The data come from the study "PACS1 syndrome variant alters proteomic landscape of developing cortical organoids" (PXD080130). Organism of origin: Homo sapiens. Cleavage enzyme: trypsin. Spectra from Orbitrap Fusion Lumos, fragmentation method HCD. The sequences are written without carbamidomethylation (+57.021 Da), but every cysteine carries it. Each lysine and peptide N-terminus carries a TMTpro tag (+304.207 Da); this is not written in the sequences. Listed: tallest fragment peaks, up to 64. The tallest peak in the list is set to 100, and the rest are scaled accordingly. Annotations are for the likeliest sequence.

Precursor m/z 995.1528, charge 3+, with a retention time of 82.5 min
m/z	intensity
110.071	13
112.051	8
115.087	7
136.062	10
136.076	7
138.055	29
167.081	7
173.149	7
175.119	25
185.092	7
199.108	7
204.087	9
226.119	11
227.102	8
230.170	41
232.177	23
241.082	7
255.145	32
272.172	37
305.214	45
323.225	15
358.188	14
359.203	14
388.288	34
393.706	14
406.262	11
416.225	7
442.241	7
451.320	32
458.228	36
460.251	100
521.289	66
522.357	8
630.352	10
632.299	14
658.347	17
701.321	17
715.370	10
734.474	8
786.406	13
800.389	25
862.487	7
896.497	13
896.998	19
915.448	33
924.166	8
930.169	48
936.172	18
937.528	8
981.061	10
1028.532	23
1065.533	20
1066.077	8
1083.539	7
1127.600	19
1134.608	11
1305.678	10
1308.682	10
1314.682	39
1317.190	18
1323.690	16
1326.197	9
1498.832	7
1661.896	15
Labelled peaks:
immonium H	110.071
immonium Y	136.076
int SP-H2O	167.081
y1	175.119
int SP	185.092
y2-NH3	255.145
y2	272.172
tag ion	305.214
b4++	358.188
y3	359.203
b5++	393.706
b1	406.262
y4-H2O	442.241
b6++	458.228
y4	460.251
b2	521.289
a3	630.352
y6	632.299
b3	658.347
y7-H3PO4	701.321
b4	715.370
b5	786.406
y8-H3PO4	800.389
b11-H3PO4++	896.497
b11-H3PO4++ M+1	896.998
b6	915.448
b7	1028.532
b8	1127.600
Peptide: TDHGAEIVYKS[Phospho]PVVS[Phospho]GDTSPR (0.80); or TDHGAEIVY[Phospho]KSPVVS[Phospho]GDTSPR (0.20)
Observed mass: 2982.437 Da